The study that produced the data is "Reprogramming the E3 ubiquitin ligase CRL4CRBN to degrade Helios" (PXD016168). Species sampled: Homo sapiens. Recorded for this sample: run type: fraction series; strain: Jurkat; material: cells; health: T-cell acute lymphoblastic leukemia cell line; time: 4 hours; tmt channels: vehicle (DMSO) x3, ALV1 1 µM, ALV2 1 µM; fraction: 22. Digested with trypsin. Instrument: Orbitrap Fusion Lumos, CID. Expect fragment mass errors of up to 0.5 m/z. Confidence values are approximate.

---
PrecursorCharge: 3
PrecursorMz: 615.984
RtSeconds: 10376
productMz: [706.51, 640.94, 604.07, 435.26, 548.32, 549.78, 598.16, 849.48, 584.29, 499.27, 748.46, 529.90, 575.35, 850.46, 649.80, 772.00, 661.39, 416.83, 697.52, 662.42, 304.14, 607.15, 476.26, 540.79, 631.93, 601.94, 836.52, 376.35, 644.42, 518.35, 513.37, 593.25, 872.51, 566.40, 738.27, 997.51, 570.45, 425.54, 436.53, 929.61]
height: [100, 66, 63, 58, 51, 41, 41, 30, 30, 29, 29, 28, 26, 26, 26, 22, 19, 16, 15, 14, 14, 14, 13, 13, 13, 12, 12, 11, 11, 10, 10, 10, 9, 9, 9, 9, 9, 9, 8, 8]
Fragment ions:
304.14	y2 +ER
435.26	y3 +M
661.39	y5 +LL
748.46	y6 +S
849.48	y7 +T
997.51	b9
549.78	b10(2+) +T
593.25	b11(2+) +S
706.51	b13(2+) +LL
772.00	b14(2+) +M
836.52	b15(2+) +E
644.42	y5-17
540.79	b10-18(2+)
584.29	b11-18(2+)
697.52	b13-18(2+)
548.32	y4 or b4
640.94	b12-18(2+) or y12-18(2+)
649.80	y12(2+) or b12(2+)
Candidates, best first:
  [TMT6plex]-FGGGTGSGFTSLLMER	confident
PTMs: a TMT 6/10/11-plex tag on the N-terminus; Bonds covered: 6 of 15; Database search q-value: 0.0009; Termini: one end was not made by the enzyme